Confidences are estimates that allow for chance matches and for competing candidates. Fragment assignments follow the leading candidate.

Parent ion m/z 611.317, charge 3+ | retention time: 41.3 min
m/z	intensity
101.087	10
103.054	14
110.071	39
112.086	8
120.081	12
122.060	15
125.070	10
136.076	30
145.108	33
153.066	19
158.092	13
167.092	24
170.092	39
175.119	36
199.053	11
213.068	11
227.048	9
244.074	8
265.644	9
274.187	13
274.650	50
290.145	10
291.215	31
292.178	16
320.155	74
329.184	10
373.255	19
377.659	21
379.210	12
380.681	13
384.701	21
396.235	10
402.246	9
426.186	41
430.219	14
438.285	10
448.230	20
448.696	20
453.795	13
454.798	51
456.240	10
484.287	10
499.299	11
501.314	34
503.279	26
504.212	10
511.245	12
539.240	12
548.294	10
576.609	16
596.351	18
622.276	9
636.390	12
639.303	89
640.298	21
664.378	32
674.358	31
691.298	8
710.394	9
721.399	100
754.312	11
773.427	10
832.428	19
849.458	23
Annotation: 110.071 (H immonium) | 112.086 (R-NH3 immonium) | 136.076 (Y immonium) | 145.108 (intact tag) | 158.092 (y1-NH3) | 175.119 (y1) | 384.701 (b5 2+) | 503.279 (b3) | 674.358 (y6) | 773.427 (y7)
ID: (itraq4)-VMQHQYQVSNLGQR
Match probability: 90%
Molecular formula: C75[13C]3H126N25[15N]O23S; Monoisotopic mass: 1830.9281 Da; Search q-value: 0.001; Protein: Integrin alpha-M (ITGAM, P11215); Location: 950-963; Protein's organism: Homo sapiens

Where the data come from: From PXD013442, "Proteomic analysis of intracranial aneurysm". Sample from Homo sapiens. The proteins had been digested by trypsin. Instrument: LTQ Orbitrap, HCD.